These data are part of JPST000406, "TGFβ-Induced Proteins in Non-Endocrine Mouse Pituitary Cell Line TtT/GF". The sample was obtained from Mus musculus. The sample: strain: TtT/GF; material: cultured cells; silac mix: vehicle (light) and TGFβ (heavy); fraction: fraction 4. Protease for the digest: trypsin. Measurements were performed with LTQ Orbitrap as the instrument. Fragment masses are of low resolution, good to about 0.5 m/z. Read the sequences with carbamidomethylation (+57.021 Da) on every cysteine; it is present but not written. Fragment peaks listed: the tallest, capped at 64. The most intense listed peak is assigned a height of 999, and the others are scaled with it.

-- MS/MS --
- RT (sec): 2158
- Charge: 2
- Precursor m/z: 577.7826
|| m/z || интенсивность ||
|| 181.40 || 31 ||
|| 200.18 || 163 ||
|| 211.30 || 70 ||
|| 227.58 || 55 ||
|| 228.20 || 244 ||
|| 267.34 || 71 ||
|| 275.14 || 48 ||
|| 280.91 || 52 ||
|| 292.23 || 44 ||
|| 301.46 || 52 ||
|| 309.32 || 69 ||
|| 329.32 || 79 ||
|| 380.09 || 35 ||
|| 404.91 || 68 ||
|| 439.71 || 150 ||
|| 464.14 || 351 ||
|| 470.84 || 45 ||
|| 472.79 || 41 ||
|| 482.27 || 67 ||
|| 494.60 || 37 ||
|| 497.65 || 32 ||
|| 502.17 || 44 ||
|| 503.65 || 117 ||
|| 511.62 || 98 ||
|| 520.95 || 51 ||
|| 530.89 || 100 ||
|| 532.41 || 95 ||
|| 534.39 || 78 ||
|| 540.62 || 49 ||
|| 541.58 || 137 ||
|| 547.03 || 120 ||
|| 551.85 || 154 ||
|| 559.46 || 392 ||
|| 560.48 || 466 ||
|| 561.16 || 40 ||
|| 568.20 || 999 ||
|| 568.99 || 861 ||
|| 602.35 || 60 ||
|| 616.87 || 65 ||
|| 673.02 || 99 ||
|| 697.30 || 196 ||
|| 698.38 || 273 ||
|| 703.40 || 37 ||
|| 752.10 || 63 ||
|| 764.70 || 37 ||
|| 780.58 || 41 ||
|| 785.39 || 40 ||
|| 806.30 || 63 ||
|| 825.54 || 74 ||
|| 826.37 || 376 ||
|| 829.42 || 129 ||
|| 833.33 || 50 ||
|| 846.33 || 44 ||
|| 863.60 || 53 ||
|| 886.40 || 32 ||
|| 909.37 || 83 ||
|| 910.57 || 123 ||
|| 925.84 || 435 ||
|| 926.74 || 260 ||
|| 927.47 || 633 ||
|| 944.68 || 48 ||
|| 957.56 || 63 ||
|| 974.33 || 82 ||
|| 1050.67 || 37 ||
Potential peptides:
  NLTQEEMQR[+6.0201] (prob. 0.99)
Molecular formula: C39[13C]6H77N15O18S
Error: +1.2 ppm
Backbone bonds with an ion: 6 of 8
Organism: Mus musculus
Measured neutral mass: 1153.551 Da
Order taken from the database: E5-M7
Peak labels:
200.18 a2+
228.20 b2+
292.23 y2-NH3+
309.32 y2+
329.32 b3+
464.14 y7++
520.95 y8++
697.30 b6-H2O+
698.38 y5+
826.37 y6+
829.42 b7-NH3+
846.33 b7+
909.37 y7-H2O+
927.47 y7+
974.33 b8+